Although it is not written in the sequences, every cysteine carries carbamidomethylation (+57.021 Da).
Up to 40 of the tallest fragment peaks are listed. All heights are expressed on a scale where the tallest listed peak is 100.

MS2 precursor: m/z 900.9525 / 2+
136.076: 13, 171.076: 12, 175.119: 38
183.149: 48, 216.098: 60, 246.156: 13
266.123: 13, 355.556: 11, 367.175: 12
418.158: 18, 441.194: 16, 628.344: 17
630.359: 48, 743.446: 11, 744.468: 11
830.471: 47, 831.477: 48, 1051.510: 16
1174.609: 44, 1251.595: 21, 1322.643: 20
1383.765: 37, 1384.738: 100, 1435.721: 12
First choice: TNSDPIDDISIGGEVIR
Conf.: probable, 90%
Calculated monoisotopic mass: 1799.8901 Da | Error: +0.2 ppm | Matched intensity: 45% | Backbone bonds with an ion: 6 of 16 | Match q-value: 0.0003 | Neutral mass: 1799.890 Da | Stretches of unproven order: T1-N2, S3-D4, P5-I9, G12-I16
Peaks accounted for: y1 (175.119), b2 (216.098), b4 (418.158), y6 (630.359), y7 (743.446), y8 (830.471), y8 iso1 (831.477), y13 (1383.765)
Further peaks fit a co-eluting peptide: GAHTLAAEATELFEDAR [z=2] - y2 (246.156), b3 (266.123), b4 (367.175), y9 (1051.510), y11 (1251.595)

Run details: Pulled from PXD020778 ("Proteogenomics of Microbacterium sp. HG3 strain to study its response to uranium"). The biological material was derived from Microbacterium sp. Conditions of this sample: strain: HG3. Digest: trypsin. The measurements were made on Q Exactive HF.